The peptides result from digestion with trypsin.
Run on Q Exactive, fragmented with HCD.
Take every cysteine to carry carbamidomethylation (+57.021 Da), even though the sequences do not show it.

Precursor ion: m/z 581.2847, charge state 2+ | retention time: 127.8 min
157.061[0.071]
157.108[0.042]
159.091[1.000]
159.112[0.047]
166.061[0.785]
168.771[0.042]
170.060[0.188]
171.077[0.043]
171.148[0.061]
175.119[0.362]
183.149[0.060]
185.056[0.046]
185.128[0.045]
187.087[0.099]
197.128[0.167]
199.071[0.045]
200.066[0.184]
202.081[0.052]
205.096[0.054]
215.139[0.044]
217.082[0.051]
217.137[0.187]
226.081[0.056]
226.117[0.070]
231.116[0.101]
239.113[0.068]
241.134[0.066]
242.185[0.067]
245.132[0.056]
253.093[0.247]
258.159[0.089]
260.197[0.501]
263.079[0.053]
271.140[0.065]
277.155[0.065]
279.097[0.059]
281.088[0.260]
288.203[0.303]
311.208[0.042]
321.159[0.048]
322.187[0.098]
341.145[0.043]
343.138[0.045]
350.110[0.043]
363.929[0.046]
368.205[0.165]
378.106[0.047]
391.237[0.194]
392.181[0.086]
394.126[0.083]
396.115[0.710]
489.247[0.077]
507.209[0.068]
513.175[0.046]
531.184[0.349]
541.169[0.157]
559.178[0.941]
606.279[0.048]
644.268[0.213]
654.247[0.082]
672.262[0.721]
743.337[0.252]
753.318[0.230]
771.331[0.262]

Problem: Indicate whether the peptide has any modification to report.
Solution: Yes. What should be reported: formylation on the N-terminus.

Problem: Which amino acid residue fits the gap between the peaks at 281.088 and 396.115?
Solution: The spacing of 115.027 matches aspartate (D), whose residue mass is 115.027.

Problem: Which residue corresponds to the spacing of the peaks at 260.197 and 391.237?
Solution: The distance between the peaks is 131.040, which fits the residue mass of methionine (M), 131.040.

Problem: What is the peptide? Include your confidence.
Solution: [Formyl]-HDDYLVMLK (confidence 90%)

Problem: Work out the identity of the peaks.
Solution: 166.061: b1 | 217.137: internal ML-CO | 231.116: internal VM | 242.185: y2-H2O | 245.132: internal ML | 253.093: a2 | 260.197: y2 | 263.079: b2-H2O | 277.155: internal YL | 279.097: internal DY | 281.088: b2 | 378.106: b3-H2O | 391.237: y3 | 392.181: internal DYL | 394.126: internal DDY | 396.115: b3 | 507.209: internal DDYL | 531.184: a4 | 541.169: b4-H2O | 559.178: b4 | 644.268: a5 | 654.247: b5-H2O | 672.262: b5 | 743.337: a6 | 753.318: b6-H2O | 771.331: b6

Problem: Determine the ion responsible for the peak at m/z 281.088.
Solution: Peak at m/z 281.088, assigned b2: the first 2 residues (HD), charge 1+.

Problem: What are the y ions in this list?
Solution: y2 and y3.